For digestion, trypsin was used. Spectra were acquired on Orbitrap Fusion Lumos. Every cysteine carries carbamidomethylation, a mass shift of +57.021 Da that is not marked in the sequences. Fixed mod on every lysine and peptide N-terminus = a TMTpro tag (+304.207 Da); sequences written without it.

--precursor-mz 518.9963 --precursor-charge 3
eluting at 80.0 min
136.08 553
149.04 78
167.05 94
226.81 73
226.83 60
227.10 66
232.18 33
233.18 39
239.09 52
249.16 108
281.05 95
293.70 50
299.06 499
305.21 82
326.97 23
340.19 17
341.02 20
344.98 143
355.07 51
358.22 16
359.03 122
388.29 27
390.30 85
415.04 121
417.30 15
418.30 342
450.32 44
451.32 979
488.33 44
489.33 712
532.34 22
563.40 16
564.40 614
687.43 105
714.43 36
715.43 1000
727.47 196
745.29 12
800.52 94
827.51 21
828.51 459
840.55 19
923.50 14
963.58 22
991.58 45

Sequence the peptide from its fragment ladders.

A precursor at m/z 518.9963 with charge 3+ means a neutral mass of 1553.967 Da.

y series, read from the C-terminus, beginning at water plus a proton (19.018):
y1 451.32: +432.30 = K(+304.21)
y2 564.40: +113.08 = L/I
y3 727.47: +163.07 = Y
y4 840.55: +113.08 = L/I
From the final y ion to the whole peptide (MH+): 714.42 = residues left unassigned

b series, read from the N-terminus, starting from a proton (1.007):
b1 418.30: +417.29 = L/I with the terminal +304.21
b2 489.33: +71.03 = A
b4 715.43: +226.10 = a gap that may be E + P (this step gives no order)
b5 828.51: +113.08 = L/I
b6 991.58: +163.07 = Y
Between the last b ion and the whole peptide (MH+ - H2O): 545.38 = a gap that may be K(+304.21) + L/I (this step gives no order)

What the steps support is LA{226.10}LYLK; they leave the rest open. Read L as L or I.

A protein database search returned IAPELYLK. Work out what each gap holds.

PE accounts for the 226.10 gap (calc. 226.095).
Peptide mass: 1553.968 Da (calculated).

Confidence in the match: 0.99
Ion assignments: 136.08 [Y immonium] | 227.10 [int. PE] | 305.21 [whole tag] | 340.19 [int. PEL] | 390.30 [a1] | 418.30 [b1] | 451.32 [y1] | 489.33 [b2] | 564.40 [y2] | 687.43 [a4] | 715.43 [b4] | 727.47 [y3] | 800.52 [a5] | 828.51 [b5] | 840.55 [y4] | 963.58 [a6] | 991.58 [b6]